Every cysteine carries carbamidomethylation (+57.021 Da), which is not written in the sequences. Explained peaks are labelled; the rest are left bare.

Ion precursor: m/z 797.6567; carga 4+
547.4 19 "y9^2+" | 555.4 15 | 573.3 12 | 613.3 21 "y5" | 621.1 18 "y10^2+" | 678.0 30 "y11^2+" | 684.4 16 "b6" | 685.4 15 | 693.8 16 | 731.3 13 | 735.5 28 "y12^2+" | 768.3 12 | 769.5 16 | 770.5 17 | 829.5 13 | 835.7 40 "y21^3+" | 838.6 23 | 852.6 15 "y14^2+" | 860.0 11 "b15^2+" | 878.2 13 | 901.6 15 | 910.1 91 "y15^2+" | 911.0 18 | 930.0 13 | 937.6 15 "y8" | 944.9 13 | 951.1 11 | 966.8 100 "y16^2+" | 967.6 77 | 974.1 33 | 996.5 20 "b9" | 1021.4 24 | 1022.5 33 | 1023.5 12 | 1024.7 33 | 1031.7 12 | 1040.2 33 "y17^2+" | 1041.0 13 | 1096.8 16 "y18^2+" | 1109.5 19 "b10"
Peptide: LLSQNQPSQIFLS[Formyl]M[Oxidation]SDNFRPVQPLNNR (65%); else LLSQNQPSQIFLSM[Oxidation]S[Formyl]DNFRPVQPLNNR (25%)
Localization is not certain.
Neutral mass: 3186.598 Da

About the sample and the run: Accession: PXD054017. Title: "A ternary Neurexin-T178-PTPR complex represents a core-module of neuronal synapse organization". Species in the dataset: Mus musculus and Rattus norvegicus. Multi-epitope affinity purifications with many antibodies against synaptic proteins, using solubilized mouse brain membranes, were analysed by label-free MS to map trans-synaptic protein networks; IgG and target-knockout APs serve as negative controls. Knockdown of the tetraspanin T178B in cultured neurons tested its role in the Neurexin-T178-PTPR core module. Recorded for this sample: material: brain membrane fraction; treatment: affinity purification with anti-NRX1-3; method: Orbitrap Elite, CID top10. The digestion used trypsin. Dissociation method: CID. Fragment tolerance: 0.5 m/z.